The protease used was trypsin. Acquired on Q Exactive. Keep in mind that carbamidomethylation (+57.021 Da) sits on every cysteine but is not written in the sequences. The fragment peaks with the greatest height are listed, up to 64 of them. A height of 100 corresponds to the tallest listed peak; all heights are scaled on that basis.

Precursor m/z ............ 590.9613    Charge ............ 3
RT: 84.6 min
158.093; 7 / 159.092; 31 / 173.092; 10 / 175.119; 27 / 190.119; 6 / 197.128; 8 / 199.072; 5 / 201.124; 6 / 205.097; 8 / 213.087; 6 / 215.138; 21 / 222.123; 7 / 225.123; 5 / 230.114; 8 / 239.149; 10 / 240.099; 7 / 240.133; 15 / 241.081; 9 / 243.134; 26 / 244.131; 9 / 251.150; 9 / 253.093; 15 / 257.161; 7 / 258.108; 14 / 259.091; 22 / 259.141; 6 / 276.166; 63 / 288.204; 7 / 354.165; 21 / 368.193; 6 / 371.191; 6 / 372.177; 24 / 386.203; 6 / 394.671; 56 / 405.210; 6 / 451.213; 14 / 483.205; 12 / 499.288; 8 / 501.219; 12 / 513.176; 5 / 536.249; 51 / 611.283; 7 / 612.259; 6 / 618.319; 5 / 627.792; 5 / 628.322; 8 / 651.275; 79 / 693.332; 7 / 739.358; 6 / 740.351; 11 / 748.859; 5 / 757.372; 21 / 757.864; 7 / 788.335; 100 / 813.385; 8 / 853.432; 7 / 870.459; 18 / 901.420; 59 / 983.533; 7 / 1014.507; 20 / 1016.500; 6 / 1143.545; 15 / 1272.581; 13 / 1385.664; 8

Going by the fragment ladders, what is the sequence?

A neutral mass of 1769.862 Da follows from the precursor at m/z 590.9613 with charge 3+.

The y ions, taken from the C-terminus, build up from water plus a proton (19.018):
y1 175.119: +156.101 = R
y2 276.166: +101.047 = T
y3 405.210: +129.044 = E
y4 536.249: +131.039 = M
y5 651.275: +115.026 = D
y6 788.335: +137.060 = H
y7 901.420: +113.085 = L/I
y8 1014.507: +113.087 = L/I
y9 1143.545: +129.038 = E
y10 1272.581: +129.036 = E
y11 1385.664: +113.083 = L/I
Delta mass, final y ion to intact peptide (MH+): 385.21 = a gap, left open

Take a proton (1.007) as the start and read the b series from the N-terminus:
b2 257.161: +256.154 = a gap consistent with K + Q
b3 386.203: +129.042 = E
b4 499.288: +113.085 = L/I
b6 757.372: +258.084 = a mass that would fit E + E
b7 870.459: +113.087 = L/I
b8 983.533: +113.074 = L/I

What the steps support is [256.154 Da]ELEELLHDMETR; they leave the rest open. I and L are not distinguished.

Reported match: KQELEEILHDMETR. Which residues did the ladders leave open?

256.154 Da is KQ, whose residues add up to 256.154.
Total: 1769.862 Da calculated, 1769.862 Da from the precursor.

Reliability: 99%
What each peak is: 175.119 [y1] | 276.166 [y2] | 405.210 [y3] | 536.249 [y4] | 651.275 [y5] | 788.335 [y6] | 394.671 [y6++] | 901.420 [y7] | 451.213 [y7++] | 1014.507 [y8] | 1143.545 [y9] | 1272.581 [y10] | 1385.664 [y11] | 757.864 [y12++] | 257.161 [b2] | 386.203 [b3] | 499.288 [b4] | 757.372 [b6] | 870.459 [b7] | 983.533 [b8] | 618.319 [b10++] | 158.093 [y1-NH3] | 259.141 [y2-NH3] | 627.792 [y10-H2O++] | 748.859 [y12-H2O++] | 239.149 [b2-H2O] | 240.133 [b2-NH3] | 368.193 [b3-H2O] | 739.358 [b6-H2O] | 740.351 [b6-NH3] | 853.432 [b7-NH3] | 215.138 [internal EL-CO] | 225.123 [internal EL-H2O] | 230.114 [internal QE-CO] | 240.099 [internal QE-H2O] | 241.081 [internal EE-H2O] | 243.134 [internal EL] | 251.150 [internal LH] | 253.093 [internal HD] | 258.108 [internal QE] | 259.091 [internal EE] | 354.165 [internal ELE-H2O] | 371.191 [internal QEL] | 372.177 [internal ELE] | 501.219 [internal ELEE] | 513.176 [internal HDME]